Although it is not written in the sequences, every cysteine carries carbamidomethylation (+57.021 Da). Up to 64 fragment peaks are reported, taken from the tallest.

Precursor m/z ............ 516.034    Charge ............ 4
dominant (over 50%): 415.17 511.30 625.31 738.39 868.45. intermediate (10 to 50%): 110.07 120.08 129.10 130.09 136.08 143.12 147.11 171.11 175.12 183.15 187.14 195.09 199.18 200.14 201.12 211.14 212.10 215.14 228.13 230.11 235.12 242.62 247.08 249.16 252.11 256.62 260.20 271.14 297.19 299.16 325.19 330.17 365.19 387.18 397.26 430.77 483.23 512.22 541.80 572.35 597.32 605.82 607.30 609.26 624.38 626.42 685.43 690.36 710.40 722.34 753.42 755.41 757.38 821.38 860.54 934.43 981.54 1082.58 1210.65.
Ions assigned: 147.11 is y1 +K | 260.20 is y2 +L | 397.26 is y3 +H | 511.30 is y5 +GG | 624.38 is y6 +L | 753.42 is y7 +E | 868.45 is y8 +D | 981.54 is y9 +L | 1082.58 is y10 +T | 541.80 is y10^2+ | 1210.65 is y12 +GA | 605.82 is y12^2+ | 195.09 is b2 +GH | 252.11 is b3 +G | 415.17 is b4 +Y | 512.22 is b5 +P | 256.62 is b5^2+ | 625.31 is b6 +L | 738.39 is b7 +L | 129.10 is y1-18 | 130.09 is y1-17 | 597.32 is y12-17^2+ | 710.40 is y14-17^2+ | 607.30 is b6-18 | 387.18 is a4 | 143.12 is int LG-28 | 171.11 is int LG | 183.15 is int PL-28 | 187.14 is int TL-28 | 211.14 is int PL | 212.10 is int GAT-18 | 215.14 is int TL | 228.13 is int LGG | 230.11 is int GAT | 330.17 is int TLD | 365.19 is int LGGH | 110.07 is immonium H | 136.08 is immonium Y
Proposed peptide: GHGYPLLLGATLDELGGHLK (firm, 99%)
Modifications: none; Formula: C94H149N25O27; Intensity explained: 71%; Bonds covered: 16 of 19; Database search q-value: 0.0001; Protein: 3-dehydroquinate synthase (aroB, A0A857DHU2); Position in protein: 10-29; Protein's organism: Dehalobacter restrictus; Measured neutral mass: 2060.107 Da

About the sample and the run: The sample originates from Dehalobacter restrictus. Protein cleavage by trypsin. Note that the data were acquired on Orbitrap Exploris 480 with HCD fragmentation.